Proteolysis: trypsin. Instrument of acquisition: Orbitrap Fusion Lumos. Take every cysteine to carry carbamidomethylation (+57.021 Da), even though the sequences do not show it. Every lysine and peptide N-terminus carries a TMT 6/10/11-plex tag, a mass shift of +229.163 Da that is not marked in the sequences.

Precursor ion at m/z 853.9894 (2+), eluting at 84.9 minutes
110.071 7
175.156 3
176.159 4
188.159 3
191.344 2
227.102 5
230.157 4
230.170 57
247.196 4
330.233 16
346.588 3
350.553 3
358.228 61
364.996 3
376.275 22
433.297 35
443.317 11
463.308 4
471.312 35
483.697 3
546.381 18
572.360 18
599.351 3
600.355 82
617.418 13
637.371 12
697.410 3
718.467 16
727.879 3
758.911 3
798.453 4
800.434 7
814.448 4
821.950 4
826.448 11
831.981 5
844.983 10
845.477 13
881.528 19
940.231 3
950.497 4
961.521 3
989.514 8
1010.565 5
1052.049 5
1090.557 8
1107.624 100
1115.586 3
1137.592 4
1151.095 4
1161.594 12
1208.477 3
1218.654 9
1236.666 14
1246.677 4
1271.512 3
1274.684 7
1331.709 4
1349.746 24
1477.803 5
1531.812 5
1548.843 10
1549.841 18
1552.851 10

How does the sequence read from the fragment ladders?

For precursor m/z 853.9894 and charge 2+: neutral mass 1705.964 Da.

Stepping through the y ions from the C-terminus, beginning from water plus a proton (19.018):
y1 376.275: +357.257 = K(+229.16)
y2 433.297: +57.022 = G
y3 546.381: +113.084 = L/I
y4 617.418: +71.037 = A
y5 718.467: +101.049 = T
y6 881.528: +163.061 = Y
y7 1010.565: +129.037 = E
y8 1107.624: +97.059 = P
y9 1236.666: +129.042 = E
y10 1349.746: +113.080 = L/I
Last y -> MH+ (whole peptide): 357.23 = Q with the terminal +229.16

b series | from N-terminus | start H+ (1.007):
b1 358.228: +357.221 = Q with the terminal +229.16
b2 471.312: +113.084 = L/I
b3 600.355: +129.043 = E
b4 697.410: +97.055 = P
b5 826.448: +129.038 = E
b6 989.514: +163.066 = Y
b7 1090.557: +101.043 = T
b8 1161.594: +71.037 = A
b9 1274.684: +113.090 = L/I
b10 1331.709: +57.025 = G
Between the last b ion and the whole peptide (MH+ - H2O): 357.25 = K(+229.16)

The peptide matched here is QLEPEYTALGK; its mass is calculated as 1705.966 Da. Caveat: nothing in these steps tells L from I.

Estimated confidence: almost certain, 99%
Ion assignments: y_1 at 376.28; y_2 at 433.30; y_3 at 546.38; y_4 at 617.42; y_5 at 718.47; y_6 at 881.53; y_7 at 1010.57; y_8 at 1107.62; y_9 at 1236.67; y_10 at 1349.75; b_1 at 358.23; b_2 at 471.31; b_3 at 600.36; b_4 at 697.41; b_5 at 826.45; b_6 at 989.51; b_7 at 1090.56; b_8 at 1161.59; b_9 at 1274.68; b_10 at 1331.71; y_9-H2O at 1218.65; a_1 at 330.23; a_2 at 443.32; a_3 at 572.36; a_5 at 798.45; a_6 at 961.52; precursor-H2O^2+ at 844.98; precursor-NH3^2+ at 845.48; int(EP) at 227.10; whole tag at 230.17